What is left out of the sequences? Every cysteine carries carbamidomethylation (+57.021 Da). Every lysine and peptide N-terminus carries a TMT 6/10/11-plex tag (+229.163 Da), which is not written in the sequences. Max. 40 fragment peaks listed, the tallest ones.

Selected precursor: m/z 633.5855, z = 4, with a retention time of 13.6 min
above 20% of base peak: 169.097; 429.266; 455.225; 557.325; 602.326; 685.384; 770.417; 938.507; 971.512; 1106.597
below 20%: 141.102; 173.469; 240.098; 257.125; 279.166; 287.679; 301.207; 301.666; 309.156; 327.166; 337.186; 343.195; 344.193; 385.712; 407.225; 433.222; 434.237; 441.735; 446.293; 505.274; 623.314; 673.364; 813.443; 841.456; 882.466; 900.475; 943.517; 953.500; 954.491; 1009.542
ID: AQQQQSAPTQQPAPAPAPATTGR [secure]
Modifications: only the fixed ones
Monoisotopic mass: 2530.3091 Da
Precursor error: +1.5 ppm
Explained intensity: 85%
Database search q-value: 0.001
Order taken from the database: P8-Q11, T20-R23
Interpreted peaks: y10 (938.51) | y8 (770.42) | b7 (971.51) | y12 (1106.60) | y6 (602.33) | b3 (557.33) | b2 (429.27) | b4 (685.38) | int PTQQ (455.23) | int AP (169.10) | int AP-CO (141.10) | b6 (900.48) | y6++ (301.67) | int PTQ (327.17) | int PTQ-H2O (309.16) | b1 (301.21) | b5 (813.44) | b7-NH3 (954.49) | y8++ (385.71) | int QQ (257.13) | y9 (841.46) | b7-H2O (953.50) | int PTQQPA (623.31) | y7 (673.36) | y7++ (337.19) | y5 (505.27) | b6-H2O (882.47) | y4 (434.24) | a7 (943.52) | y11 (1009.54)

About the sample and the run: Species sampled: Thermochaetoides thermophila. The sample: strain: CGMCC 3.17990; material: mycelium; medium: CCM medium; time: 3 days growth; temperature: 30, 50 and 55 °C mixed in one TMT set; fraction: 4. The proteins underwent trypsin digestion. How were the spectra acquired? On Q Exactive Plus, using HCD.